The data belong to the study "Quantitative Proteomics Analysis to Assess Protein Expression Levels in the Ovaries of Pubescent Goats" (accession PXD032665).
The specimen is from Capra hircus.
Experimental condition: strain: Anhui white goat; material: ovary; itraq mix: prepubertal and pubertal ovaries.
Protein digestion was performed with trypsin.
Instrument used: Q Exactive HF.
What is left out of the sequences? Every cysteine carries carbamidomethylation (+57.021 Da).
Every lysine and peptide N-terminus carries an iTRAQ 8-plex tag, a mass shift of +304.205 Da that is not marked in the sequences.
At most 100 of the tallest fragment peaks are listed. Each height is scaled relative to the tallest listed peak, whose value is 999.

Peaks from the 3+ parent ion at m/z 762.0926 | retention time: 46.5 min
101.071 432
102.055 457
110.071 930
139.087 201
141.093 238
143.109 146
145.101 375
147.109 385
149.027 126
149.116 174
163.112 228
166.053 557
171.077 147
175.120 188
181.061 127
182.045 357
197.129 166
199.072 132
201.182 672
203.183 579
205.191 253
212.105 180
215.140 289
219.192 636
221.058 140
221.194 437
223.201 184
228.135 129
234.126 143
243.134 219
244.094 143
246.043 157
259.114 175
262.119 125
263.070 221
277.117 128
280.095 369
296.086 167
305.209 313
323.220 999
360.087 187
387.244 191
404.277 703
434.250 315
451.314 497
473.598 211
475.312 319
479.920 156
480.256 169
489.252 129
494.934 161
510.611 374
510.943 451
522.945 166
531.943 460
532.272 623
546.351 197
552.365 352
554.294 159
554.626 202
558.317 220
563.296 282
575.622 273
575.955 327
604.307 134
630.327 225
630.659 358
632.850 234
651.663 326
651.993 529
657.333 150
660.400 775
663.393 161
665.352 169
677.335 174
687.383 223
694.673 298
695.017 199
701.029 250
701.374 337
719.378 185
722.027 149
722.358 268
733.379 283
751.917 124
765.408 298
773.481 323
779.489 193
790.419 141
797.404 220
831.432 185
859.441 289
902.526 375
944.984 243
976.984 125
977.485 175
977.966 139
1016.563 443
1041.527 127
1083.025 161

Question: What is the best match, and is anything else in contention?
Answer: VAANLENVNFEVQTK 0.99

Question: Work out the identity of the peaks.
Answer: 451.31 = y1; 552.37 = y2; 779.49 = y4; 404.28 = b1; 475.31 = b2; 546.35 = b3; 660.40 = b4; 773.48 = b5; 902.53 = b6; 1016.56 = b7; 663.39 = y3-NH3; 101.07 = immonium Q; 102.06 = immonium E; 305.21 = whole tag

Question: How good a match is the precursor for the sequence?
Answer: That is an error of -5.4 ppm, since the calculated m/z is 762.0967.

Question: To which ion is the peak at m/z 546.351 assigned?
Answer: m/z 546.351 represents b3, namely the first 3 residues (VAA), charge 1+.

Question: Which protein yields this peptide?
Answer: Complement component C6 (A0A8C2PAH5), residues 232 to 246; it is shared, with other genes numbering 3.